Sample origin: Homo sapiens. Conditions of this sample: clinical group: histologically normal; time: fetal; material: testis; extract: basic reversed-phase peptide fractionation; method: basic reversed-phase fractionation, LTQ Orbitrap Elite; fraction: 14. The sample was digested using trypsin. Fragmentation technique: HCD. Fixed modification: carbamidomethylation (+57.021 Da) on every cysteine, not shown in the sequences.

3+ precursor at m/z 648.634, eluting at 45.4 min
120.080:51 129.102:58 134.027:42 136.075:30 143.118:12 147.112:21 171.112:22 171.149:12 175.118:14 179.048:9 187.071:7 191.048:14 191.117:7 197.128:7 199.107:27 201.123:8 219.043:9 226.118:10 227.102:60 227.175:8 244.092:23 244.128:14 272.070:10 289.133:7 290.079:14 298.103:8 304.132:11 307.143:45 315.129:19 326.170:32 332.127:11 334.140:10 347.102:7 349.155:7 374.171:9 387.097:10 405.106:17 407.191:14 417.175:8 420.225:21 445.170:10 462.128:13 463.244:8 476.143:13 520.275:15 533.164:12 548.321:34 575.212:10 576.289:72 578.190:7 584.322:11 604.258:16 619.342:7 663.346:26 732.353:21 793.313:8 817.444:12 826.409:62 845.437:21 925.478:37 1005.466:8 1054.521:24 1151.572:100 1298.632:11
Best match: LGCQ[Deamidated]DAFPEVYDKICK (confidence 99%)
Modified residues: deamidation on Q4 | Elemental formula: C85H130N20O28S2 | Theoretical neutral mass: 1942.8805 Da | Bond coverage: 12 of 15 | Source protein: Delta(24)-sterol reductase (DHCR24, Q15392) | Taxon: Homo sapiens | Precursor neutral mass: 1942.880 Da | Order not shown by the fragments: L1-G2, C3-D5
Fragment matches:
147.11,y(1)
307.14,y(2)
420.23,y(3)
548.32,y(4)
663.35,y(5)
826.41,y(6)
925.48,y(7)
463.24,y(7)++
1054.52,y(8)
1151.57,y(9)
576.29,y(9)++
1298.63,y(10)
171.11,b(2)
575.21,b(5)
793.31,b(7)
129.10,y(1)-H2O
289.13,y(2)-H2O
143.12,a(2)
187.07,internal-DA
199.11,internal-PE-CO
227.10,internal-PE
244.13,internal-DK
290.08,internal-CQ[Deamidated]
326.17,internal-PEV
334.14,internal-DAF
347.10,internal-GCQ[Deamidated]
374.17,internal-FPE
405.11,internal-CQ[Deamidated]D
407.19,internal-YDK
462.13,internal-GCQ[Deamidated]D
476.14,internal-CQ[Deamidated]DA
520.28,internal-YDKI
604.26,internal-PEVYD
732.35,internal-PEVYDK
120.08,immonium F
136.08,immonium Y